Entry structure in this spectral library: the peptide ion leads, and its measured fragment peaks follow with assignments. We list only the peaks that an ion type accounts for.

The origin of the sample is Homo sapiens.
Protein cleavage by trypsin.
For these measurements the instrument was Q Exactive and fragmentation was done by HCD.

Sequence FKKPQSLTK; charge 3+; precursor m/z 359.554
84.045 <18> immonium Q-NH3
84.081 <84> immonium K-NH3
86.097 <100> immonium L/I
101.071 <11> immonium Q
101.108 <7> immonium K
116.070 <4> y2-NH3++
120.081 <69> immonium F
129.102 <82> y1-H2O
130.086 <14> y1-NH3
147.113 <14> y1
230.149 <4> y2-H2O
248.160 <4> y2
401.245 <5> y7++
448.276 <4> y4
673.384 <11> y6
Posterior probability: 0.99

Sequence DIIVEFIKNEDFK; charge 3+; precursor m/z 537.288
120.081 <75> immonium F
129.102 <49> y1-H2O
130.086 <17> y1-NH3
147.112 <26> y1
201.123 <100> a2
229.118 <19> b2
294.180 <20> y2
342.203 <5> b3
652.291 <5> y5
780.394 <8> y6
Posterior probability: 0.99

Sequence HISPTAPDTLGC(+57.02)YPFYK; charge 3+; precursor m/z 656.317
136.076 <97> immonium Y
147.113 <58> y1
223.155 <48> a2
251.150 <62> b2
286.140 <22> int. SPT
310.176 <54> y2
314.134 <36> int. PDT
338.182 <32> b3
408.191 <21> int. YPF
536.284 <18> b5
554.297 <100> y4
589.309 <32> b6-H2O
607.319 <83> b6
717.360 <24> y5
819.397 <23> b8
902.435 <29> b9-H2O
920.451 <20> b9
934.411 <72> y7
Posterior probability: 0.99